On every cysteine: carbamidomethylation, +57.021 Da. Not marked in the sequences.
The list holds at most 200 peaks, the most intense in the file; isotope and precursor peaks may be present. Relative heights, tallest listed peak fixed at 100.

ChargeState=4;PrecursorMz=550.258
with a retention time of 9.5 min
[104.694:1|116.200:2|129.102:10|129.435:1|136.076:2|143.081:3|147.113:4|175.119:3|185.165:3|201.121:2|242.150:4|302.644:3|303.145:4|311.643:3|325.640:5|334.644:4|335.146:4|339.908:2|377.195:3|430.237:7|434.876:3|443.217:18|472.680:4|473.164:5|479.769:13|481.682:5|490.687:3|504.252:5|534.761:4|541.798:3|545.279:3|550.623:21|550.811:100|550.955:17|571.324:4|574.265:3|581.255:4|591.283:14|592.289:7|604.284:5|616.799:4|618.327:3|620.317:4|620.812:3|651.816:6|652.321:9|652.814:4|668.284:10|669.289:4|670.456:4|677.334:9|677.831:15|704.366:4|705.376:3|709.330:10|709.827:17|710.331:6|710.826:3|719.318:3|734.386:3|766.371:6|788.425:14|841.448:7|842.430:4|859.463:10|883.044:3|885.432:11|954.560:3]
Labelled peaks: [(175.12, "y1+ +R"), (504.25, "y4+ +SQN"), (591.28, "y5+ +S"), (704.37, "y6+ +L"), (651.82, "y11++"), (434.88, "y11+++"), (709.33, "y12++ +D"), (377.20, "b3+ +YRG"), (581.26, "b5+ +M[Oxidation]G"), (668.28, "b6+ +S"), (334.64, "b6++"), (574.27, "y5-NH3+"), (677.33, "y12-CH4SO++"), (303.15, "b2-NH3+"), (604.28, "b6-CH4SO+"), (325.64, "b6-H2O++"), (136.08, "imm Y"), (335.15, "b6++ iso1"), (592.29, "y5+ iso1"), (652.32, "y11++ iso1"), (669.29, "b6+ iso1"), (705.38, "y6+ iso1")]
Candidate: YRGM[Oxidation]GSLDAM[Oxidation]DKHLSSQNR 99%
Molecular formula: C88H144N30O32S2
Calculated mass: 2197.0004 Da
Share of listed intensity explained: 25%
Backbone bonds with an ion: 9 of 18
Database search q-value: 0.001
Protein's organism: Homo sapiens
Order taken from the database: Y1-G3, M4-G5, A9-H13, S16-N18

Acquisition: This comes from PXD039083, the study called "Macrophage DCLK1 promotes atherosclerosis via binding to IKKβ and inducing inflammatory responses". The sample comes from Homo sapiens. Experimental condition: strain: HEK293T; material: cell lysate immunoprecipitate; genotype: Flag-DCLK1 overexpression; extract: co-immunoprecipitation. Peptides were generated by digestion with trypsin. The mass spectrometer used was Q Exactive Plus, with HCD as the fragmentation method.